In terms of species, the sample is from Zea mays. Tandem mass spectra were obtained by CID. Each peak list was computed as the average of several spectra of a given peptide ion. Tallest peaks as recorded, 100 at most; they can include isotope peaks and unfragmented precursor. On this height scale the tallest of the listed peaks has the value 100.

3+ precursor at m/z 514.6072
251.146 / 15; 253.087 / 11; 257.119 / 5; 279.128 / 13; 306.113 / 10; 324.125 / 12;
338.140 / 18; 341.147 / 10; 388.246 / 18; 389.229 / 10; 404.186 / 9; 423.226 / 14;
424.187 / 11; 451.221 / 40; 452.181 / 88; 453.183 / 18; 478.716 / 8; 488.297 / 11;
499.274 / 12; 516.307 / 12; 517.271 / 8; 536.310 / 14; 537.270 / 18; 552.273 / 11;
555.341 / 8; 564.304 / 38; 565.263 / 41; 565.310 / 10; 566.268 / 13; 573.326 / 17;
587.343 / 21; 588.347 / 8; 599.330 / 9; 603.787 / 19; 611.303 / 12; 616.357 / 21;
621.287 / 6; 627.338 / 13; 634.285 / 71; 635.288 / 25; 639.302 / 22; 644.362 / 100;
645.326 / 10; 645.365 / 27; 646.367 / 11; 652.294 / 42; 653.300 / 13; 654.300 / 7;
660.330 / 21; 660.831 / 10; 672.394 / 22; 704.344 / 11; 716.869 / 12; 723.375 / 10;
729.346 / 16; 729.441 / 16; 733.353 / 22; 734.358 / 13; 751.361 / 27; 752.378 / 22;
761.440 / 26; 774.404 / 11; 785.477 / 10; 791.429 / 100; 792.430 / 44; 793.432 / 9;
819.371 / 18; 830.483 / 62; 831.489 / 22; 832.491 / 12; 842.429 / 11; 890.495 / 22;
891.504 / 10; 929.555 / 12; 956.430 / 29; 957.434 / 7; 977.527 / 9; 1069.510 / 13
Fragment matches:
388.246	y3+
516.307	y4+
587.343	y5+
644.362	y6+
791.429	y7+
890.495	y8+
977.527	y9+
253.087	b2+
324.125	b3+
452.181	b4+
565.263	b5+
652.294	b6+
751.361	b7+
499.274	y4-NH3+
627.338	y6-NH3+
774.404	y7-NH3+
306.113	b3-H2O+
634.285	b6-H2O+
733.353	b7-H2O+
424.187	a4+
537.270	a5+
723.375	a7+
257.119	internal-GAQ
404.186	internal-FGAQ
453.183	b4+ M+1
566.268	b5+ M+1
588.347	y5+ M+1
635.288	b6-H2O+ M+1
645.365	y6+ M+1
646.367	y6+ M+2
653.300	b6+ M+1
654.300	b6+ M+2
734.358	b7-H2O+ M+1
792.430	y7+ M+1
793.432	y7+ M+2
891.504	y8+ M+1
Leading candidate: HDAQISVFGAQLQK [near certain]
Modified residues: none
Formula: C68H108N20O21
Monoisotopic mass: 1540.7998 Da
Share of listed intensity explained: 56%
Bond coverage: 10 of 13